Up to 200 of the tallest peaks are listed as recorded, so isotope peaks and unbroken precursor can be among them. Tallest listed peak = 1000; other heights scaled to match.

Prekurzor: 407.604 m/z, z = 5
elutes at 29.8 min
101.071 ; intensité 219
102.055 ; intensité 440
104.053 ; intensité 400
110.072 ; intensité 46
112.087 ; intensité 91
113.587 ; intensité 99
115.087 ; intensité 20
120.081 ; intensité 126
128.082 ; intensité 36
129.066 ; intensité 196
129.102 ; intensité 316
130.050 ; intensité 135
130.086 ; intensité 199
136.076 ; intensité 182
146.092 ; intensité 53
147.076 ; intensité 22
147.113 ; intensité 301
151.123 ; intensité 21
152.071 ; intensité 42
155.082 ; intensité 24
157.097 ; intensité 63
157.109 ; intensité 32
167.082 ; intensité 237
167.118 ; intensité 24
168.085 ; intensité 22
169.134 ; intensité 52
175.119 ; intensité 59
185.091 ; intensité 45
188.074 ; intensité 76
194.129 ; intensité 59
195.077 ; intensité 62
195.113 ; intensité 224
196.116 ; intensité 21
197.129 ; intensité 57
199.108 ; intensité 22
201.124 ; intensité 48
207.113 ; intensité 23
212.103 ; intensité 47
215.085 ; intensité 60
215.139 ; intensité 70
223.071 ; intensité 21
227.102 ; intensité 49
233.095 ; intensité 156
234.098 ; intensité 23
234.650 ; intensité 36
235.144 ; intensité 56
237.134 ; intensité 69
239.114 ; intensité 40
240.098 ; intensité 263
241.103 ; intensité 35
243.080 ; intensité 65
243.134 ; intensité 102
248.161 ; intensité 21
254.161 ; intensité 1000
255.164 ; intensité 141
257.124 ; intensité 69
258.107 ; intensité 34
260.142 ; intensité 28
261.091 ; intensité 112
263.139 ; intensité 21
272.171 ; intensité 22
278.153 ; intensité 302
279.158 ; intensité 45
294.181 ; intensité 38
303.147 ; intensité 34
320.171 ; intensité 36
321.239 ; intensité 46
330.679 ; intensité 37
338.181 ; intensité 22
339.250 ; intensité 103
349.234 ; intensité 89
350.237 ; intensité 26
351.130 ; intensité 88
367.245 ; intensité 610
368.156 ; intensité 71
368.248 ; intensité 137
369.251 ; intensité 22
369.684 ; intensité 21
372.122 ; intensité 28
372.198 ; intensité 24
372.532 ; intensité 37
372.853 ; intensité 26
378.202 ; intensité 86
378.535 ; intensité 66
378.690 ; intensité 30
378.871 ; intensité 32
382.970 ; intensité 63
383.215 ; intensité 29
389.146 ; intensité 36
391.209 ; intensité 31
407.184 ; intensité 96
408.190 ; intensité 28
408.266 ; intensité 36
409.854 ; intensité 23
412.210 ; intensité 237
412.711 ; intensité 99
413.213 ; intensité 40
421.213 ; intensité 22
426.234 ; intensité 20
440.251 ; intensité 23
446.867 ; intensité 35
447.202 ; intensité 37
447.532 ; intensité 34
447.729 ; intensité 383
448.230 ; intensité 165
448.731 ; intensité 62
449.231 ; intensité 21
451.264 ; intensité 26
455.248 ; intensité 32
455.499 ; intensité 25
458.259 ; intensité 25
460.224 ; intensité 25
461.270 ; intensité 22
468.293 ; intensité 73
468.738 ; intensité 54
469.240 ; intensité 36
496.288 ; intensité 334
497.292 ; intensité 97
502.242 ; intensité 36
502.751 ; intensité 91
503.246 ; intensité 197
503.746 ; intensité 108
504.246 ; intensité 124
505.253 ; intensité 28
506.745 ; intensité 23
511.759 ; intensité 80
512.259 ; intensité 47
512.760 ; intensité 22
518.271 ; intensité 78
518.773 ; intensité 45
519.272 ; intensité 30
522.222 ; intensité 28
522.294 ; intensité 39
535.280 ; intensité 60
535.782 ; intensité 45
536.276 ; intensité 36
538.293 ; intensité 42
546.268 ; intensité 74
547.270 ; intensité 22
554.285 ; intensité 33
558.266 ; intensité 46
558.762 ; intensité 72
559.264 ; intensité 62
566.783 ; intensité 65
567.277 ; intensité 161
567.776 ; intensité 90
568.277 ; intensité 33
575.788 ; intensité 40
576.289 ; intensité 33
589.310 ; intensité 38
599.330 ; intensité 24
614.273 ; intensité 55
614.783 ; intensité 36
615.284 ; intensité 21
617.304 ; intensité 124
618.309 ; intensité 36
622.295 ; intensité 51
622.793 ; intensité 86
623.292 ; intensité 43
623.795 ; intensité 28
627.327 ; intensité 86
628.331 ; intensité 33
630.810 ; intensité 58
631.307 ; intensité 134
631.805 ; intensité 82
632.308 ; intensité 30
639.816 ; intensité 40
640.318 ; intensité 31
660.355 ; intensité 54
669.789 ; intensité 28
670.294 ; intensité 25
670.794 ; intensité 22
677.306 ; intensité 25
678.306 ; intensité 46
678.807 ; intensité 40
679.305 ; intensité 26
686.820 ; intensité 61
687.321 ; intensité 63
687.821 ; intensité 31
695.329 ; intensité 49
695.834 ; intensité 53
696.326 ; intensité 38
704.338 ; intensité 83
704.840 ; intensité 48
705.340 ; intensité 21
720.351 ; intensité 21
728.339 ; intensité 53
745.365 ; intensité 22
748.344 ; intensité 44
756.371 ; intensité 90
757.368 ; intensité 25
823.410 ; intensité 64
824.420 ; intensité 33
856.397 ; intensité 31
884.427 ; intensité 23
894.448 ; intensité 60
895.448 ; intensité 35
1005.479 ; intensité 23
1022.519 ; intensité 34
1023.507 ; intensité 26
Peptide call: RPLEMEQQQAYRPEMK
Match confidence: secure
Mods: none
Chemical formula: C86H140N26O27S2
Explained intensity: 65%
Protein's organism: Homo sapiens
Peak assignments: 147.113: y1 | 278.153: y2 | 660.355: y5 | 330.679: y5^2+ | 823.410: y6 | 412.210: y6^2+ | 894.448: y7 | 447.729: y7^2+ | 511.759: y8^2+ | 575.788: y9^2+ | 639.816: y10^2+ | 704.338: y11^2+ | 254.161: b2 | 367.245: b3 | 496.288: b4 | 627.327: b5 | 756.371: b6 | 378.690: b6^2+ | 884.427: b7 | 506.745: b8^2+ | 129.102: y1-H2O | 130.086: y1-NH3 | 260.142: y2-H2O | 1005.479: y8-NH3 | 502.751: y8-H2O^2+ | 503.246: y8-NH3^2+ | 566.783: y9-H2O^2+ | 567.277: y9-NH3^2+ | 630.810: y10-H2O^2+ | 631.307: y10-NH3^2+ | 695.329: y11-H2O^2+ | 237.134: b2-NH3 | 349.234: b3-H2O | 175.119: b3-H2O^2+ | 369.684: b6-H2O^2+ | 339.250: a3 | 468.293: a4 | 599.330: a5 | 199.108: int PE-CO | 215.139: int LE-CO | 227.102: int PE | 233.095: int EM-CO | 240.098: int EQ-H2O | 243.080: int EM-H2O | 243.134: int LE | 257.124: int QQ | 258.107: int EQ | 261.091: int EM | 320.171: int YR | 389.146: int MEQ | 391.209: int AYR | 546.268: int YRPE | 101.071: Imm-Q | 102.055: Imm-E | 104.053: Imm-M | 112.087: Imm-R-NH3 | 136.076: Imm-Y | 234.098: int EM-CO isotope | 241.103: int EQ-H2O isotope | 255.164: b2 isotope | 279.158: y2 isotope | 350.237: b3-H2O isotope | 368.248: b3 isotope | 369.251: b3 2nd isotope | 412.711: y6^2+ isotope | 413.213: y6^2+ 2nd isotope | 448.230: y7^2+ isotope | 448.731: y7^2+ 2nd isotope | 449.231: y7^2+ 3rd isotope | 497.292: b4 isotope | 503.746: y8-NH3^2+ isotope | 504.246: y8-NH3^2+ 2nd isotope | 512.259: y8^2+ isotope | 512.760: y8^2+ 2nd isotope | 547.270: int YRPE isotope | 567.776: y9-NH3^2+ isotope | 568.277: y9-NH3^2+ 2nd isotope | 576.289: y9^2+ isotope | 628.331: b5 isotope | 631.805: y10-NH3^2+ isotope | 632.308: y10-NH3^2+ 2nd isotope | 640.318: y10^2+ isotope | 695.834: y11-H2O^2+ isotope | 704.840: y11^2+ isotope | 705.340: y11^2+ 2nd isotope | 757.368: b6 isotope | 824.420: y6 isotope | 895.448: y7 isotope

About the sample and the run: The sample was sourced from Homo sapiens. Sample conditions: strain: HEK293T; medium: DMEM with 10% fetal calf serum and 2 mM glutamine; method: Q Exactive, HCD, label-free. The sample was digested using trypsin. The data were collected using HCD fragmentation.